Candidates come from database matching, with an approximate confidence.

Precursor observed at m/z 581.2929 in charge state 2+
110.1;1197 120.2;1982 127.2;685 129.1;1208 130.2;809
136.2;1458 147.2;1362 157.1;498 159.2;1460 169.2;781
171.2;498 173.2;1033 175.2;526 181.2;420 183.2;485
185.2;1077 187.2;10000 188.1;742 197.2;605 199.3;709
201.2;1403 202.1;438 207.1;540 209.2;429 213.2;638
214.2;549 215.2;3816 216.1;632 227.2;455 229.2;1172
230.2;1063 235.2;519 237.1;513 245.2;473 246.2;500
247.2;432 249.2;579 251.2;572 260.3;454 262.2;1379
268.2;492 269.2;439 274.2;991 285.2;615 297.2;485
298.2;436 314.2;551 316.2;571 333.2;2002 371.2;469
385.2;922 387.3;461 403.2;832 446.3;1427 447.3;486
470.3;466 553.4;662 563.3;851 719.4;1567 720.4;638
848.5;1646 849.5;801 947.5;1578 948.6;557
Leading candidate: DVVESWIADK (confidence 0.99)
Calculated mass: 1160.5714 Da | Matched intensity: 50% | Backbone bonds with an ion: 7 of 9 | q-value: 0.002 | Species: Apis mellifera | Termini: one end was not made by the enzyme | Order not shown by the fragments: D1-V2, S5-W6
Fragment annotation:
129.1	y1-H2O
147.2	y1
159.2	imm(W)
187.2	a2
197.2	b2-H2O
215.2	b2
245.2	y2-NH3
262.2	y2
314.2	b3
316.2	y3-NH3
333.2	y3
446.3	y4
447.3	y4 13C
719.4	y6
720.4	y6 13C
848.5	y7
849.5	y7 13C
947.5	y8
948.6	y8 13C

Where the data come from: Sample from Apis mellifera. Digestion of the proteins employed trypsin. MS/MS on Orbitrap Exploris 240, fragmentation by HCD. Expect fragment mass errors of up to 0.5 m/z.